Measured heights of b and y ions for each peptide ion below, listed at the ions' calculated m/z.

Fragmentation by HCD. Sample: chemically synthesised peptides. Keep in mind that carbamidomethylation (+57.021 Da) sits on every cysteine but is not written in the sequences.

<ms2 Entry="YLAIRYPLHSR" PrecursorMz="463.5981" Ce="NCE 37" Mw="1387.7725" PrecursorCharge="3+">
<Mz>175.12 200.11 262.15 277.15 305.18 386.71 399.21 439.25 464.76 512.29 521.30 556.82 609.35 613.36 617.38 772.41 780.44</Mz>
<rel_int>22 2 8 6 3 2 13 1 6 5 14 100 30 49 4 21 1</rel_int>
<annotation>"y1" "y3^2" "y2" "b2" "y5^2" "y6^2" "y3" "b7^2" "y7^2" "y4" "y8^2" "y9^2" "y5" "y10^2" "b5" "y6" "b6"</annotation>
</ms2>

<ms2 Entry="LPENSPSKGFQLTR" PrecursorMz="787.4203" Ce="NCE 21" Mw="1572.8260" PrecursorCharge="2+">
<Mz>175.12 454.23 541.26 617.83 682.35 721.40 730.88 853.44 1033.58 1120.61 1234.65 1399.72</Mz>
<rel_int>7 7 25 39 57 11 100 8 57 9 11 8</rel_int>
<annotation>"y1" "b4" "b5" "y11^2" "y12^2" "y6" "y13^2" "b8" "y9" "y10" "y11" "b13"</annotation>
</ms2>

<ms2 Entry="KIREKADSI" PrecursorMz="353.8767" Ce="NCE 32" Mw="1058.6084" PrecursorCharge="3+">
<Mz>132.10 219.13 264.17 363.73 409.72 421.25 464.76 466.26 527.33 655.42 726.46</Mz>
<rel_int>100 17 9 28 9 36 45 19 73 15 17</rel_int>
<annotation>"y1" "y2" "b4^2" "b6^2" "y7^2" "b7^2" "b8^2" "y8^2" "b4" "b5" "b6"</annotation>
</ms2>

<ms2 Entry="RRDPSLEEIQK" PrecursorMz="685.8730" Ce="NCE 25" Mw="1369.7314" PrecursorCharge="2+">
<Mz>147.11 275.17 313.21 388.26 428.24 492.25 517.30 548.79 612.82 854.45 943.51 983.49 1058.54</Mz>
<rel_int>4 6 13 8 87 11 7 9 32 8 100 6 8</rel_int>
<annotation>"y1" "y2" "b2" "y3" "b3" "b8^2" "y4" "b9^2" "b10^2" "b7" "y8" "b8" "y9"</annotation>
</ms2>

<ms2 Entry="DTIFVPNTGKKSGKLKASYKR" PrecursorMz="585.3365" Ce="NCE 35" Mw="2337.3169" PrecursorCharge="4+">
<Mz>175.12 217.08 303.21 312.68 330.17 376.72 433.27 449.24 466.28 477.23 484.30 517.98 525.82 537.28 553.31 556.00 569.34 588.35 621.37 624.35 633.39 670.39 697.44 708.09 725.95 752.44 776.47 833.49 865.53 882.02 931.55 993.62 1005.09 1050.64 1137.67 1265.77</Mz>
<rel_int>18 20 1 1 5 3 3 1 2 2 1 2 1 1 5 6 4 100 14 11 4 4 1 1 6 5 8 7 3 36 1 1 1 1 2 1</rel_int>
<annotation>"y1" "b2" "y2" "y5^2" "b3" "y6^2" "y7^2" "b13^3" "y3" "b4" "y13^3" "y14^3" "y9^2" "b10^2" "y4" "y15^3" "y10^2" "y16^3" "y17^3" "y5" "y11^2" "y18^3" "y12^2" "y19^3" "y13^2" "y6" "y14^2" "y15^2" "y7" "y16^2" "y17^2" "y8" "y18^2" "y9" "y10" "y11"</annotation>
</ms2>

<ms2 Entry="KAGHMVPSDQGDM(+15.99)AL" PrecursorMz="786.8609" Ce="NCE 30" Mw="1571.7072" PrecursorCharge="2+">
<Mz>132.10 200.14 203.14 257.16 350.17 394.22 465.20 522.22 525.26 526.25 554.76 612.28 624.33 685.79 721.31 765.31 808.41 852.34 923.44 949.39 1048.46 1051.50 1108.52 1223.55</Mz>
<rel_int>2 1 4 1 8 9 1 1 16 5 2 34 100 32 20 2 2 1 12 41 4 10 4 8</rel_int>
<annotation>"y1" "b2" "y2" "b3" "y3" "b4" "y4" "y5" "b5" "b10^2" "b11^2" "b12^2" "b6" "b13^2" "b14^2" "y7" "b8" "y8" "b9" "y9" "y10" "b10" "b11" "b12"</annotation>
</ms2>

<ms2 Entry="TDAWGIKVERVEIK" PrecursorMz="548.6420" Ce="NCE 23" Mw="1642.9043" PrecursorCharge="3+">
<Mz>147.11 217.08 260.20 288.12 322.71 436.76 474.20 500.81 557.35 585.86 678.90 692.86 714.42 749.41 771.94 773.45</Mz>
<rel_int>11 55 50 24 2 3 6 8 8 71 56 72 100 14 17 2</rel_int>
<annotation>"y1" "b2" "y2" "b3" "y5^2" "y7^2" "b4" "y8^2" "y9^2" "y10^2" "y11^2" "b12^2" "y12^2" "b13^2" "y13^2" "y6"</annotation>
</ms2>

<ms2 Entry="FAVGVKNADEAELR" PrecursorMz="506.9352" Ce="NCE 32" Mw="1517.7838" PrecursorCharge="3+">
<Mz>175.12 219.11 288.20 318.18 375.20 417.25 474.27 488.28 523.27 572.80 601.31 616.30 617.33 650.85 686.36 732.35 803.39 902.47 917.43 1045.53 1201.62</Mz>
<rel_int>17 78 27 6 3 15 7 24 46 10 59 2 25 100 43 16 20 2 35 8 2</rel_int>
<annotation>"y1" "b2" "y2" "b3" "b4" "y3" "b5" "y4" "y9^2" "y10^2" "y11^2" "b12^2" "y5" "y12^2" "y13^2" "y6" "y7" "b9" "y8" "y9" "y11"</annotation>
</ms2>

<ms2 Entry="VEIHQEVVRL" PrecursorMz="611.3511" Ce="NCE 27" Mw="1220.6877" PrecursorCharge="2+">
<Mz>132.10 229.12 288.20 342.20 387.27 440.75 479.26 486.34 497.30 545.80 561.82 607.32 615.38 736.36 743.44 835.43 880.50 934.50 993.58</Mz>
<rel_int>13 38 10 5 8 100 18 12 81 20 26 12 32 10 79 7 48 5 24</rel_int>
<annotation>"y1" "b2" "y2" "b3" "y3" "y7^2" "b4" "y4" "y8^2" "b9^2" "y9^2" "b5" "y5" "b6" "y6" "b7" "y7" "b8" "y8"</annotation>
</ms2>

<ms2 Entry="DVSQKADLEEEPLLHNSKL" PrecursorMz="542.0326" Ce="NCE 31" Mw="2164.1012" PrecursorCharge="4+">
<Mz>132.10 215.10 260.20 299.67 302.13 307.86 315.17 347.23 356.21 412.75 461.27 461.28 493.74 525.80 579.31 590.32 598.33 622.00 629.33 651.01 654.84 684.03 711.41 744.35 768.90 804.42 824.50 857.44 868.46 921.55 1050.59 1179.64</Mz>
<rel_int>14 35 5 5 2 3 3 3 4 2 75 75 2 6 9 15 23 3 3 100 15 2 18 17 3 13 4 3 18 33 3 2</rel_int>
<annotation>"y1" "b2" "y2" "y5^2" "b3" "y8^3" "b6^2" "y3" "y6^2" "y7^2" "y4" "y8^2" "b9^2" "y9^2" "y15^3" "y10^2" "y5" "y16^3" "b6" "y17^3" "y11^2" "y18^3" "y6" "b7" "y13^2" "y14^2" "y7" "b8" "y15^2" "y8" "y9" "y10"</annotation>
</ms2>

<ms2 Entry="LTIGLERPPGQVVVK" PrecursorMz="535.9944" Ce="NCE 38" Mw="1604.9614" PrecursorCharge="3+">
<Mz>147.11 215.14 246.18 345.25 385.24 412.26 444.32 490.31 517.80 554.83 611.37 631.37 639.88 696.42 726.45 746.95 823.50 977.58 979.60 1034.60 1108.65 1261.73 1278.75</Mz>
<rel_int>100 85 91 25 2 3 7 7 3 10 9 2 88 34 4 16 34 4 3 23 3 3 11</rel_int>
<annotation>"y1" "b2" "y2" "y3" "b4" "y8^2" "y4" "y9^2" "b10^2" "y10^2" "y11^2" "b12^2" "y12^2" "y13^2" "y7" "y14^2" "y8" "b9" "y9" "b10" "y10" "b12" "y12"</annotation>
</ms2>

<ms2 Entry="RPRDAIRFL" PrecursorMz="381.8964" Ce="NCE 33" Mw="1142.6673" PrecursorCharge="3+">
<Mz>132.10 205.63 254.16 263.15 279.17 298.67 355.21 435.27 445.76 494.29 548.36 619.39 709.41 734.42</Mz>
<rel_int>22 14 31 88 11 19 35 58 6 100 34 55 5 29</rel_int>
<annotation>"y1" "b3^2" "b2" "b4^2" "y2" "b5^2" "b6^2" "y3" "y7^2" "y8^2" "y4" "y5" "b6" "y6"</annotation>
</ms2>

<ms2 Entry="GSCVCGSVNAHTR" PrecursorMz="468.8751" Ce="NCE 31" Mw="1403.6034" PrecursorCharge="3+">
<Mz>145.06 175.12 207.12 242.63 276.17 299.66 305.09 349.19 392.71 404.16 413.23 421.22 501.23 550.77 598.31 630.78 697.37 784.41 841.43 1001.46</Mz>
<rel_int>14 21 2 2 20 8 42 6 7 6 27 22 100 19 65 9 22 23 56 24</rel_int>
<annotation>"b2" "y1" "y3^2" "y4^2" "y2" "y5^2" "b3" "y6^2" "y7^2" "b4" "y3" "y8^2" "y9^2" "y10^2" "y5" "y11^2" "y6" "y7" "y8" "y9"</annotation>
</ms2>